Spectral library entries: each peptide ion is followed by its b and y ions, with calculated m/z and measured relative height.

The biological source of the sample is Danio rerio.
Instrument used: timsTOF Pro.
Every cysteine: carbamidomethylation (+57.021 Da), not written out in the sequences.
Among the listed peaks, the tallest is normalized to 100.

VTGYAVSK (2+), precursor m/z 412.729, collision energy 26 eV
725.383 | 100.0 "y7"
624.335 | 77.3 "y6"
591.314 | 7.8 "b6"
567.314 | 27.1 "y5"
492.245 | 27.1 "b5"
421.208 | 22.7 "b4"
404.250 | 39.4 "y4"
333.213 | 29.7 "y3"
258.145 | 43.1 "b3"
234.145 | 11.9 "y2"

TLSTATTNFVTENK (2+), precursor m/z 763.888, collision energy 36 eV
1312.638 | 51.3 "y12"
1225.606 | 12.8 "y11"
1124.558 | 15.4 "y10"
1053.521 | 34.6 "y9"
952.473 | 33.3 "y8"
937.463 | 59.0 "b9"
851.426 | 44.9 "y7"
737.383 | 32.1 "y6"
676.351 | 61.5 "b7"
590.314 | 66.7 "y5"
491.246 | 100.0 "y4"
474.256 | 11.5 "b5"
390.198 | 53.9 "y3"
302.171 | 74.4 "b3"
261.156 | 51.3 "y2"
215.139 | 43.6 "b2"

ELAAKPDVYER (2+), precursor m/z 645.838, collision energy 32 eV
1116.557 | 1.9 "b10"
1048.542 | 4.2 "y9"
987.515 | 0.7 "b9"
977.505 | 8.0 "y8"
906.468 | 13.2 "y7"
824.451 | 0.8 "b8"
778.373 | 100.0 "y6"
725.383 | 5.6 "b7"
681.320 | 7.0 "y5"
610.356 | 3.1 "b6"
566.293 | 18.8 "y4"
513.303 | 2.1 "b5"
467.225 | 2.3 "y3"
385.208 | 11.9 "b4"
314.171 | 12.5 "b3"
304.162 | 3.5 "y2"
243.134 | 6.1 "b2"